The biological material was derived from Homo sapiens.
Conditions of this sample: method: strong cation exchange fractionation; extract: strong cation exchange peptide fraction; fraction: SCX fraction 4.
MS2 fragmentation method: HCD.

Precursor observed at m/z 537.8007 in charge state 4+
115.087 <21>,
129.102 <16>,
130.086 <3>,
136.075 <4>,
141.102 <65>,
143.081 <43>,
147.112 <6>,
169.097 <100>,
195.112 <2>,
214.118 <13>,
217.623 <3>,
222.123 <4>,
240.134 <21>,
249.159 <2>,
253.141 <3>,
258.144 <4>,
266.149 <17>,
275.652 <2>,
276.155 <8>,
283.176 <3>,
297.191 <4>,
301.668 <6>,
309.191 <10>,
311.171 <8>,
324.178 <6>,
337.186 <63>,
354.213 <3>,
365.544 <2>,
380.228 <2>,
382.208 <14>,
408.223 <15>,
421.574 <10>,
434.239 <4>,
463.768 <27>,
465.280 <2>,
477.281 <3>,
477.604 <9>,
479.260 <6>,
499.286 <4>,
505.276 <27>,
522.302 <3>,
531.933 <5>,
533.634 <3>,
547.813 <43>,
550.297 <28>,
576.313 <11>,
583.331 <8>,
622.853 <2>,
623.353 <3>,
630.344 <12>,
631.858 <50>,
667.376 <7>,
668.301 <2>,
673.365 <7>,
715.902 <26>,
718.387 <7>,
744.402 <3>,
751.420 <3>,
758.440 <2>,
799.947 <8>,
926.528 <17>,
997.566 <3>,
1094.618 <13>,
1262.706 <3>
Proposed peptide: AAAPAPAPAPAPAPAPAKPKEEK 99%
Mods: none | Monoisotopic mass: 2147.1739 Da | Explained intensity: 89% | Cleavages seen: 18 of 22 | Precursor neutral mass: 2147.174 Da
Interpreted peaks: y1 = 147.11, y2 = 276.16, y5 = 630.34, y6 = 758.44, y8 = 926.53, y8^2 = 463.77, y9 = 997.57, y9^2 = 499.29, y10 = 1094.62, y10^2 = 547.81, y10^3 = 365.54, y11^2 = 583.33, y12 = 1262.71, y12^2 = 631.86, y12^3 = 421.57, y13^2 = 667.38, y14^2 = 715.90, y14^3 = 477.60, y15^2 = 751.42, y16^2 = 799.95, y16^3 = 533.63, b2 = 143.08, b3 = 214.12, b4 = 311.17, b5 = 382.21, b6 = 479.26, b7 = 550.30, b9 = 718.39, y1-18 = 129.10, y1-17 = 130.09, y2-18 = 258.14, y12-18^2 = 622.85, a2 = 115.09, a4 = 283.18, a5 = 354.21, a7 = 522.30, internal-AP-28 = 141.10, internal-AP = 169.10, internal-AAP = 240.13, internal-PAP = 266.15, internal-PAK = 297.19, internal-APAP = 337.19, internal-PAPAP = 434.24, internal-PAPAK = 465.28, internal-PAPAPA = 505.28, y12-18^2 M+1 = 623.35